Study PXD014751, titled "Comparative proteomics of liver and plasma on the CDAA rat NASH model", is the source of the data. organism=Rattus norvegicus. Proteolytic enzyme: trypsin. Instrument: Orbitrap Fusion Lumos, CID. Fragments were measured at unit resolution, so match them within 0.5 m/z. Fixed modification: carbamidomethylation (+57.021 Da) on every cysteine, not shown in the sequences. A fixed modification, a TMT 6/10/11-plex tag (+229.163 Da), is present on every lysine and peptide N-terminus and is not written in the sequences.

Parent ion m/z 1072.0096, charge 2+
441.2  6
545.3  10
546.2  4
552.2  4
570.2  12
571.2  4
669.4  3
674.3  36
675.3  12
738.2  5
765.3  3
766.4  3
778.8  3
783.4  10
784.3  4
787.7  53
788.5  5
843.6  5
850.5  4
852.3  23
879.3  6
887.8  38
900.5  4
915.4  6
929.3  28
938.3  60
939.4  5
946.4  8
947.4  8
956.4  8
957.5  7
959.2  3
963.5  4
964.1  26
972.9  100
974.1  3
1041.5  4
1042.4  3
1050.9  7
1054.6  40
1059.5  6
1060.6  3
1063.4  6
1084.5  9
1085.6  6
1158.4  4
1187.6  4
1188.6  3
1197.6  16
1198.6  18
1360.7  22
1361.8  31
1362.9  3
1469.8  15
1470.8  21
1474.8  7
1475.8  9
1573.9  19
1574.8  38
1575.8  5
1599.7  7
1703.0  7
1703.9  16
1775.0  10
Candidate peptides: {"WEEPGQQLYNVEATSY": "99%"}
Theoretical neutral mass: 2142.0109 Da
Matched intensity: 39%
Organism: Rattus norvegicus
Cleavage: one end was not made by the enzyme
Peaks accounted for:
441.2  6 (y4)
545.3  10 (b2)
546.2  4 (b2+i)
552.2  4 (y5-H2O)
570.2  12 (y5)
571.2  4 (y5+i)
669.4  3 (y6)
674.3  36 (b3)
675.3  12 (b3+i)
738.2  5 (unknown)
765.3  3 (y7-H2O)
766.4  3 (unknown)
778.8  3 (unknown)
783.4  10 (y7)
784.3  4 (y7+i)
787.7  53 (unknown)
788.5  5 (unknown)
843.6  5 (unknown)
850.5  4 (unknown)
852.3  23 (unknown)
879.3  6 (unknown)
887.8  38 (unknown)
900.5  4 (unknown)
915.4  6 (unknown)
929.3  28 (y8-NH3)
938.3  60 (b6-H2O)
939.4  5 (unknown)
946.4  8 (y8)
947.4  8 (unknown)
956.4  8 (b6)
957.5  7 (unknown)
959.2  3 (unknown)
963.5  4 (unknown)
964.1  26 (unknown)
972.9  100 (unknown)
974.1  3 (unknown)
1041.5  4 (y9-H2O)
1042.4  3 (unknown)
1050.9  7 (unknown)
1054.6  40 (unknown)
1059.5  6 (y9)
1060.6  3 (y9+i)
1063.4  6 (unknown)
1084.5  9 (b7)
1085.6  6 (b7+i)
1158.4  4 (unknown)
1187.6  4 (y10)
1188.6  3 (y10+i)
1197.6  16 (b8)
1198.6  18 (unknown)
1360.7  22 (b9)
1361.8  31 (unknown)
1362.9  3 (unknown)
1469.8  15 (y13)
1470.8  21 (unknown)
1474.8  7 (b10)
1475.8  9 (unknown)
1573.9  19 (b11)
1574.8  38 (unknown)
1575.8  5 (unknown)
1599.7  7 (unknown)
1703.0  7 (b12)
1703.9  16 (unknown)
1775.0  10 (unknown)